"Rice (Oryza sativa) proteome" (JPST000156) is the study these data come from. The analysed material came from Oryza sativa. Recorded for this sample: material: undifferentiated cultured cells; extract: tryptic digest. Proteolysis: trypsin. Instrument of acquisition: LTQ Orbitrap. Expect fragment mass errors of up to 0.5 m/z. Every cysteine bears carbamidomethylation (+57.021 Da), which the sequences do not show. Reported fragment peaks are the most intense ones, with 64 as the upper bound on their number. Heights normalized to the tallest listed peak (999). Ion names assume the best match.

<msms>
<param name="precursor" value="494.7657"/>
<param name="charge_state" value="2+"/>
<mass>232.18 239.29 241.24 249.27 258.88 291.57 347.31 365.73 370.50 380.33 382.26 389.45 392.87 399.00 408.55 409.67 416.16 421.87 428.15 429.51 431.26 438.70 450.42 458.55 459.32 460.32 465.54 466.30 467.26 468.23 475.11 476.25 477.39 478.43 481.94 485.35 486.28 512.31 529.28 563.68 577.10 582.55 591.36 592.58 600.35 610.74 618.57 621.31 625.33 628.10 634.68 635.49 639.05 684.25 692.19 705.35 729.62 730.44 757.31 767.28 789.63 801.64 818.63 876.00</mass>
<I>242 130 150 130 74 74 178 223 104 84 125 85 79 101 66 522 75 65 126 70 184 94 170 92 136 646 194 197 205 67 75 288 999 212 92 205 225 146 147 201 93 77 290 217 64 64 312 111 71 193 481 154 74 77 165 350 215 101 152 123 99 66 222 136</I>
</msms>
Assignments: 232.18 [y2] | 347.31 [y3] | 460.32 [y4] | 591.36 [y5] | 705.35 [y6] | 409.67 [y7(2+)] | 529.28 [b5] | 380.33 [b4-18] | 512.31 [b5-17] | 625.33 [b6-17]
ID: LGINMLDGR
How sure: 99%
Mods: none; Calculated monoisotopic mass: 987.5172 Da; Explained intensity: 24%; Bonds covered: 6 of 8; Residues whose order the peaks leave open: L1-G2, G8-R9